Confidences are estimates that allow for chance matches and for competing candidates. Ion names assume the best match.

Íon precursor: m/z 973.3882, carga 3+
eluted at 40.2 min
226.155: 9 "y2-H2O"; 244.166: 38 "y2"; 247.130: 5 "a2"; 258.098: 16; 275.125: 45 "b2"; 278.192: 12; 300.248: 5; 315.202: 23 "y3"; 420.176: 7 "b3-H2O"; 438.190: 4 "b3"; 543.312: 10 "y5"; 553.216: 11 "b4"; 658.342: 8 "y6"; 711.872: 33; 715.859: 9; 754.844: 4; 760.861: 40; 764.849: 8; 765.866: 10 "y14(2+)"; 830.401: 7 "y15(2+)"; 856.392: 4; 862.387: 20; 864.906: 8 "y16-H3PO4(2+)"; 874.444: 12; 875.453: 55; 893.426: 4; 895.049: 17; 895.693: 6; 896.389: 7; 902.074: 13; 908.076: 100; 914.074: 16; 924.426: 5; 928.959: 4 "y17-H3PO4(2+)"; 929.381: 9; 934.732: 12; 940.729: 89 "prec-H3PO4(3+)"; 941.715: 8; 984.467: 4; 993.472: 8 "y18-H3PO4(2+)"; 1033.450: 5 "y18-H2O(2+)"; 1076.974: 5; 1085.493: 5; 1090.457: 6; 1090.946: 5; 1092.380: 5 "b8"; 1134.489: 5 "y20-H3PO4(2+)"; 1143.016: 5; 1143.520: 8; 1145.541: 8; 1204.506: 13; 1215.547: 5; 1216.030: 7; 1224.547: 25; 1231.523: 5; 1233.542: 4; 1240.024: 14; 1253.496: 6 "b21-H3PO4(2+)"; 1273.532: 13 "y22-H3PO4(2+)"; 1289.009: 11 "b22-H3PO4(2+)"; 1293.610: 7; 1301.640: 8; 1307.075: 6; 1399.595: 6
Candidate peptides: {"HHYDS[Phospho]DEKS[Phospho]ETRENGVTDDLDAPK": "75%", "HHYDS[Phospho]DEKSETRENGVT[Phospho]DDLDAPK": "15%", "HHYDS[Phospho]DEKSET[Phospho]RENGVTDDLDAPK": "5%"}
Protein: ATP-dependent RNA helicase DDX50 (DDX50, Q9BQ39)
Position in protein: 37-60
Neutral mass: 2917.143 Da

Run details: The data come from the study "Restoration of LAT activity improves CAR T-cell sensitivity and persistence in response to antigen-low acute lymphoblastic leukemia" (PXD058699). The analysed material came from Homo sapiens. Digested with trypsin. Spectra were acquired by HCD fragmentation; the instrument was Q Exactive HF-X.